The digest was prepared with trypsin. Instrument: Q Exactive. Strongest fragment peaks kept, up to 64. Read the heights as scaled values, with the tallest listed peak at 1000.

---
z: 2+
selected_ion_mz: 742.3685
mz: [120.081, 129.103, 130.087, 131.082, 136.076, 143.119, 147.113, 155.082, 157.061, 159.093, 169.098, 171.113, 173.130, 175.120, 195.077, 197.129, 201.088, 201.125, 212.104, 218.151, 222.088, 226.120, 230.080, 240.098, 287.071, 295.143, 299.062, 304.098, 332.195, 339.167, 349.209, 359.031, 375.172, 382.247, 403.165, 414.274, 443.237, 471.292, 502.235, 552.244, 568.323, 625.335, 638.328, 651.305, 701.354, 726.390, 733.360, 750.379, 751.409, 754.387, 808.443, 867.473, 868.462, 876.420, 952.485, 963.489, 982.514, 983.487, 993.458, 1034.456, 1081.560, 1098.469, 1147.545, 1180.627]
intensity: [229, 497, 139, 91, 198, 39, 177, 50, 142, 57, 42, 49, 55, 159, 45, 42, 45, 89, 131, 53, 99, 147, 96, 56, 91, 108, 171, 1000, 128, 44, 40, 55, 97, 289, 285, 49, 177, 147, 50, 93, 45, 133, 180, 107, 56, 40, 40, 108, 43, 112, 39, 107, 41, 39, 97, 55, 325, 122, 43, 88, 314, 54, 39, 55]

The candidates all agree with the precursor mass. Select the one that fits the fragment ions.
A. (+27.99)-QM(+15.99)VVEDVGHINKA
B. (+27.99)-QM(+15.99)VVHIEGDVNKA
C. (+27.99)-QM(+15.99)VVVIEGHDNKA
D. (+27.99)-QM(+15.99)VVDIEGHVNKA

Selected: D, (+27.99)-QM(+15.99)VVDIEGHVNKA.

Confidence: 0.90
Assignments:
| m/z | ion |
|---|---|
| 218.151 | y2 |
| 332.195 | y3 |
| 568.323 | y5 |
| 625.335 | y6 |
| 754.387 | y7 |
| 867.473 | y8 |
| 982.514 | y9 |
| 1081.560 | y10 |
| 1180.627 | y11 |
| 157.061 | b1 |
| 304.098 | b2 |
| 403.165 | b3 |
| 502.235 | b4 |
| 201.125 | y2-NH3 |
| 240.098 | b2-CH4SO |
| 287.071 | b2-NH3 |
| 339.167 | b3-CH4SO |
| 375.172 | a3 |
| 733.360 | p-H2O²⁺ |